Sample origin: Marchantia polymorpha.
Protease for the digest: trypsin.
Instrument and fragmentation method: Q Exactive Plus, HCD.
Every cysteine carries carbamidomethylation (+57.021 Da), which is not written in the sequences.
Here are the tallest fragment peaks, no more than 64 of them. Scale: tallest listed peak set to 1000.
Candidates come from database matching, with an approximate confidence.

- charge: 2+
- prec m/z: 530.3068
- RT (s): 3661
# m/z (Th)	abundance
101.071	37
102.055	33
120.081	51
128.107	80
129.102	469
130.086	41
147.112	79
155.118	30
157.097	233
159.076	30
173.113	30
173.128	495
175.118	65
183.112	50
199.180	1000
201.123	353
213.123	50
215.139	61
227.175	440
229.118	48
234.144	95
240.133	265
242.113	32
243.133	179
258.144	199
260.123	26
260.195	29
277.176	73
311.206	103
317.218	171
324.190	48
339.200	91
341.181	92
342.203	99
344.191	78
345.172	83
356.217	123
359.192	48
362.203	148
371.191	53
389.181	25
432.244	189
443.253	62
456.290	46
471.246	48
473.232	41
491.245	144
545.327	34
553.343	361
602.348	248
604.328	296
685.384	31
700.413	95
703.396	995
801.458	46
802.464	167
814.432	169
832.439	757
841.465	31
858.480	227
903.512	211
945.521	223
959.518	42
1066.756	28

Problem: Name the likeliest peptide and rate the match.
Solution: GVTVTGLN[Deamidated]GLK (99%)

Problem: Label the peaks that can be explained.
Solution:
703.396 → y7
129.102 → a2
240.133 → b3-H2O
602.348 → y6
157.097 → b2
903.512 → y9
258.144 → b3
432.244 → y4
317.218 → y3
802.464 → y8
339.200 → b4-H2O
147.112 → y1
443.253 → y9-H2O^2
359.192 → int. TVTG
130.086 → y1-NH3
545.327 → y5
685.384 → y7-H2O
260.195 → y2